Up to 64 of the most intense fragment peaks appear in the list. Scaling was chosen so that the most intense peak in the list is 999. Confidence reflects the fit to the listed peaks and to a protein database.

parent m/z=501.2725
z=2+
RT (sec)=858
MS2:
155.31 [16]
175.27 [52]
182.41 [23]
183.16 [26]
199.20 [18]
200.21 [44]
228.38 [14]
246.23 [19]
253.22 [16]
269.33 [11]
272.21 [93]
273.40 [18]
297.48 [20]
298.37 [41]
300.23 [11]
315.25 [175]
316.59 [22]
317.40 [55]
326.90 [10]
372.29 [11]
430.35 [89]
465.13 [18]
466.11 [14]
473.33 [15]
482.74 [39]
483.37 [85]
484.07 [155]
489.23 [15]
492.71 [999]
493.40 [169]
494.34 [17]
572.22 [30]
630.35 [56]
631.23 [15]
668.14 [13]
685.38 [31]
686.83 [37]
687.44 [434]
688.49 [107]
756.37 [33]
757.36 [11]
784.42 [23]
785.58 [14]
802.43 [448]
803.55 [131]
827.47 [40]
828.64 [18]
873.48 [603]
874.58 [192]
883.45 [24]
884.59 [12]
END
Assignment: KADGEALAAR - 0.99
Modified residues: none; Formula: C41H72N14O15; Calculated monoisotopic mass: 1000.5302 Da; Mass error: +0.3 ppm; Share of listed intensity explained: 81%; Bond coverage: 8 of 9; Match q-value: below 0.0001; Measured neutral mass: 1000.530 Da; Order not fixed by the main ion series: E5-A6
Annotation: y1 at 175.27 | b2-NH3 at 183.16 | b2 at 200.21 | y2 at 246.23 | b3 at 315.25 | y3 at 317.40 | y4 at 430.35 | y5-H2O or b5-H2O at 483.37 | parent-H2O(2+) at 492.71 | b6 at 572.22 | y6 at 630.35 | y6 M+1 at 631.23 | b7 at 685.38 | y7 at 687.44 | y7 M+1 at 688.49 | b8 at 756.37 | b8 M+1 at 757.36 | y8-H2O at 784.42 | y8-H2O M+1 at 785.58 | y8 at 802.43 | y8 M+1 at 803.55 | b9 at 827.47 | b9 M+1 at 828.64 | y9 at 873.48 | y9 M+1 at 874.58

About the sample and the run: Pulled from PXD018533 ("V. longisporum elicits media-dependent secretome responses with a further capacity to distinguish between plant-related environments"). Organism(s): Verticillium longisporum. The study compares the secreted proteins (exoproteome) of the vascular plant pathogen Verticillium longisporum grown in different media, including non-plant media, pectin-rich simulated xylem medium and xylem sap extracted from Brassica napus. Pre-grown mycelium was shifted into each medium for four days, and supernatant proteins were analysed by gel-based label-free LC-MS/MS. The sample was digested using trypsin. Instrument = LTQ Orbitrap Velos; fragmentation = CID. Fragment tolerance: 0.5 m/z.